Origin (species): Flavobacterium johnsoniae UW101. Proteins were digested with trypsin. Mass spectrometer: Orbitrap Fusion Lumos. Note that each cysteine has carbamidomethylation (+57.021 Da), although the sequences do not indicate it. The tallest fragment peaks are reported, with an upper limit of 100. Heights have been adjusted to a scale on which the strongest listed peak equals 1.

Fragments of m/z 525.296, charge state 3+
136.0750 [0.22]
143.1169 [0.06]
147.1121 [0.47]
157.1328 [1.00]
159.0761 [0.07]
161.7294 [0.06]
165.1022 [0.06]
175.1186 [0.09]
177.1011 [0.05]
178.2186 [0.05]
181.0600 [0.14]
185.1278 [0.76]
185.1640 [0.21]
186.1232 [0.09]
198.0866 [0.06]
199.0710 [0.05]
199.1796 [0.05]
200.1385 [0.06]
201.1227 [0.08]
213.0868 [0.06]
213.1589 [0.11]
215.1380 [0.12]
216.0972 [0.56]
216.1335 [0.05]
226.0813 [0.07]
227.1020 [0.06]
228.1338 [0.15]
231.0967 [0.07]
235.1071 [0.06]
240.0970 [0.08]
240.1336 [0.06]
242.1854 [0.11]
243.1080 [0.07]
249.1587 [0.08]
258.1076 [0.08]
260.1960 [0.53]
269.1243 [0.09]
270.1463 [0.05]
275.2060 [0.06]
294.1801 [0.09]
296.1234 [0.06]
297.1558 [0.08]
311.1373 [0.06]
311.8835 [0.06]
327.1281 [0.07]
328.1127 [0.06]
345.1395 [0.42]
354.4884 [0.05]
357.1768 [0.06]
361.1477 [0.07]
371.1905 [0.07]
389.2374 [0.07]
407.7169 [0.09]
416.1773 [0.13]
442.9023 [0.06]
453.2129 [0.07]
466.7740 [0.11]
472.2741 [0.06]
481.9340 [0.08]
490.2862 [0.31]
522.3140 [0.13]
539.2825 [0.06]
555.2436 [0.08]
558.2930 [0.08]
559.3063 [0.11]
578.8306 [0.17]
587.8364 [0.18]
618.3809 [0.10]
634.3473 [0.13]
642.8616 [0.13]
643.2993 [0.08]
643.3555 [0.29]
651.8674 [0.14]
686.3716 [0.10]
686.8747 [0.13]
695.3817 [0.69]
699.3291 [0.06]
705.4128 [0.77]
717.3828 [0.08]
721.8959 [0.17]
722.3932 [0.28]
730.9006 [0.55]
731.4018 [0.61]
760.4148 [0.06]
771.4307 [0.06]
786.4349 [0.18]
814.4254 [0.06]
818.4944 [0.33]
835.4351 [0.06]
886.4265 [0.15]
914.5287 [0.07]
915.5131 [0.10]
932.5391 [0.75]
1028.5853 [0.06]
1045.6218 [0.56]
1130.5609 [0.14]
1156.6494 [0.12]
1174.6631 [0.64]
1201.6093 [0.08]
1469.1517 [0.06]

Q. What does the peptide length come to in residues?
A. The peptide is 14 residues long.

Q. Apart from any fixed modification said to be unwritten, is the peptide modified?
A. No, nothing to report.

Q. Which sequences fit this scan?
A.
* IASQELNISKTELK: high

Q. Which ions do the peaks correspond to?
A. y1 147.1121 | a2 157.1328 | int. AS 159.0761 | b2 185.1278 | int. SQ-18 198.0866 | int. LN-28 200.1385 | int. IS 201.1227 | int. TE-18 213.0868 | int. SQ 216.0972 | int. SK 216.1335 | int. LN 228.1338 | int. TE 231.0967 | int. QE-18 240.0970 | y2-18 242.1854 | int. QE 258.1076 | y2 260.1960 | int. SQE-18 327.1281 | int. SQE 345.1395 | int. ELN 357.1768 | int. QEL 371.1905 | y3 389.2374 | int. ASQE 416.1773 | y8(2+) 466.7740 | y4-18 472.2741 | y4 490.2862 | y10-18(2+) 578.8306 | y10(2+) 587.8364 | y5 618.3809 | y11-18(2+) 642.8616 | y11-17(2+) 643.3555 | y11(2+) 651.8674 | y12-18(2+) 686.3716 | y12-17(2+) 686.8747 | y12(2+) 695.3817 | y6 705.4128 | y13-18(2+) 721.8959 | y13-17(2+) 722.3932 | y13(2+) 730.9006 | y13(2+) M+1 731.4018 | y7 818.4944 | y8-18 914.5287 | y8-17 915.5131 | y8 932.5391 | y9 1045.6218 | y10-18 1156.6494 | y10 1174.6631

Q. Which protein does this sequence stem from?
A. Outer membrane efflux protein (Fjoh_1353, A5FK84), residues 274 to 287.